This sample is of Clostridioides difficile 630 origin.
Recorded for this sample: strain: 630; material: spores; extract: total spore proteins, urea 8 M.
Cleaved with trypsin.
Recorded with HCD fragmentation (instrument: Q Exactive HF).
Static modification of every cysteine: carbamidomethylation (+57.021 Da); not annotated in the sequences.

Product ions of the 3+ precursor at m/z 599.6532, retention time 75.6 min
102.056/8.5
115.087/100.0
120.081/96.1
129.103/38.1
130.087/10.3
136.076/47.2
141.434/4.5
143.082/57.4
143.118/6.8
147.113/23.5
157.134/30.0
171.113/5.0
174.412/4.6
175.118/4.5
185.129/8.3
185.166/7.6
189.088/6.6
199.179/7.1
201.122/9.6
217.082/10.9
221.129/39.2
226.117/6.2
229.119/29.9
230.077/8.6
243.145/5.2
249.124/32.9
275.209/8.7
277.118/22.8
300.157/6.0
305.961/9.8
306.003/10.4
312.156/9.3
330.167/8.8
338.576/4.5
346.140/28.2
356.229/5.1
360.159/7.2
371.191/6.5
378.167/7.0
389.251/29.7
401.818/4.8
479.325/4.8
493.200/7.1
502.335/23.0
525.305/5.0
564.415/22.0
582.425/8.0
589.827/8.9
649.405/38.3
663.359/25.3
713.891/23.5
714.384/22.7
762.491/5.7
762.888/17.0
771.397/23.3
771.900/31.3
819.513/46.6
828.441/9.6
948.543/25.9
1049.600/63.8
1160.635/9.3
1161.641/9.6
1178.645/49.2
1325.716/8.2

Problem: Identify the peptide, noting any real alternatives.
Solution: AALDTFETEGLFLNKK
Probability: 0.99

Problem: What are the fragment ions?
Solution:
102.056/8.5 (Imm-E)
115.087/100.0 (a2)
120.081/96.1 (Imm-F)
129.103/38.1 (y1-H2O)
130.087/10.3 (y1-NH3)
136.076/47.2 (?)
141.434/4.5 (?)
143.082/57.4 (b2)
143.118/6.8 (int. GL-CO)
147.113/23.5 (y1)
157.134/30.0 (int. AL-CO)
171.113/5.0 (int. GL)
174.412/4.6 (?)
175.118/4.5 (?)
185.129/8.3 (int. AL)
185.166/7.6 (?)
189.088/6.6 (int. DT-CO)
199.179/7.1 (?)
201.122/9.6 (int. LD-CO)
217.082/10.9 (int. DT)
221.129/39.2 (int. TF-CO)
226.117/6.2 (?)
229.119/29.9 (int. LD)
230.077/8.6 (?)
243.145/5.2 (int. NK)
249.124/32.9 (int. TF)
275.209/8.7 (y2)
277.118/22.8 (int. FE)
300.157/6.0 (int. ALD)
305.961/9.8 (?)
306.003/10.4 (?)
312.156/9.3 (int. LDT-H2O)
330.167/8.8 (int. LDT)
338.576/4.5 (?)
346.140/28.2 (?)
356.229/5.1 (int. LNK)
360.159/7.2 (int. TFE-H2O)
371.191/6.5 (b4)
378.167/7.0 (int. TFE)
389.251/29.7 (y3)
401.818/4.8 (?)
479.325/4.8 (?)
493.200/7.1 (?)
502.335/23.0 (y4)
525.305/5.0 (y9++)
564.415/22.0 (?)
582.425/8.0 (?)
589.827/8.9 (y10++)
649.405/38.3 (y5)
663.359/25.3 (y11++)
713.891/23.5 (y12++)
714.384/22.7 (?)
762.491/5.7 (y6)
762.888/17.0 (y13-NH3++)
771.397/23.3 (y13++)
771.900/31.3 (y13++ isotope)
819.513/46.6 (y7)
828.441/9.6 (?)
948.543/25.9 (?)
1049.600/63.8 (y9)
1160.635/9.3 (y10-H2O)
1161.641/9.6 (y10-H2O isotope)
1178.645/49.2 (y10)
1325.716/8.2 (y11)

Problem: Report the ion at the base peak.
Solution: The ion a2 accounts for m/z 115.087: the first 2 residues (AA), charge 1+, minus CO.